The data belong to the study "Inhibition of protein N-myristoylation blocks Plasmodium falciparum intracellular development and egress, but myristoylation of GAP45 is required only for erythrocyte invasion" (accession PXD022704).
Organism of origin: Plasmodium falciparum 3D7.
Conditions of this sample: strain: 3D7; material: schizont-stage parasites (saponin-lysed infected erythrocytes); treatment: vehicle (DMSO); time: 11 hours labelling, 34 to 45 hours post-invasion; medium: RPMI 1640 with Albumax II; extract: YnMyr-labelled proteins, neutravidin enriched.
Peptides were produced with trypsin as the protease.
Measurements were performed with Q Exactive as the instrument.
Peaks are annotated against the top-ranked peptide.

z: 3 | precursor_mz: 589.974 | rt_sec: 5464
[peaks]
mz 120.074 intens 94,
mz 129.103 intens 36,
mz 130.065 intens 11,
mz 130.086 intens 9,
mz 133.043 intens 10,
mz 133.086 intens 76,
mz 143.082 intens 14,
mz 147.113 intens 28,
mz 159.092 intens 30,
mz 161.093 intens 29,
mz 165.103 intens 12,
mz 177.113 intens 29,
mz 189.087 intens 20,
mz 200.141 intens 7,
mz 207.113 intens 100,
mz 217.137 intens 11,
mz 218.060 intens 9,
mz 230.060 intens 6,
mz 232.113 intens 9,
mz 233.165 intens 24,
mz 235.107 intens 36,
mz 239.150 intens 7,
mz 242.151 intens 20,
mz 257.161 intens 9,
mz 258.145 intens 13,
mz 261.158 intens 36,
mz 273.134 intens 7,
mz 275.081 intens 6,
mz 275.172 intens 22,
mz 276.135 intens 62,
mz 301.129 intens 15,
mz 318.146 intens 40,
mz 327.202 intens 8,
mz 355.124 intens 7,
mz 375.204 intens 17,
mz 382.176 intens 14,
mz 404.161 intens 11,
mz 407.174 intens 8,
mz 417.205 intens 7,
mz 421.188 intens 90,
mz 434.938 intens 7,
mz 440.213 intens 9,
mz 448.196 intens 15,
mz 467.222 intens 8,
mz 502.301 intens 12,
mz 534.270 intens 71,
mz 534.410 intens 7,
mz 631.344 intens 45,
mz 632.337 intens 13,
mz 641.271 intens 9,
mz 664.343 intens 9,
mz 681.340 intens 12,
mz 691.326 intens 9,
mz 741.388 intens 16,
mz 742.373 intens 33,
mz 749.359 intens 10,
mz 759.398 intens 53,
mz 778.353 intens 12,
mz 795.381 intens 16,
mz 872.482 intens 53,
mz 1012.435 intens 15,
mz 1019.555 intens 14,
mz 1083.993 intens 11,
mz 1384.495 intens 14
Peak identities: 147.113 is y1, 275.172 is y2, 502.301 is y4, 631.344 is y5, 759.398 is y6, 872.482 is y7, 1019.555 is y8, 189.087 is b2, 749.359 is b6, 129.103 is y1-H2O, 130.086 is y1-NH3, 257.161 is y2-H2O, 258.145 is y2-NH3, 741.388 is y6-H2O, 742.373 is y6-NH3, 318.146 is b3-H2O, 161.093 is a2, 375.204 is FIN internal, 448.196 is NWF internal, 159.092 is imm W
Top hit: STFINWFLQENIQK
Confidence: 0.99
Other possibilities: n/a
Backbone bonds with an ion: 8 of 13
Source protein: Dynamin N-terminal domain-containing protein (PF3D7_0821000, Q8IB44)
Residues: 127-140
Measured neutral mass: 1766.900 Da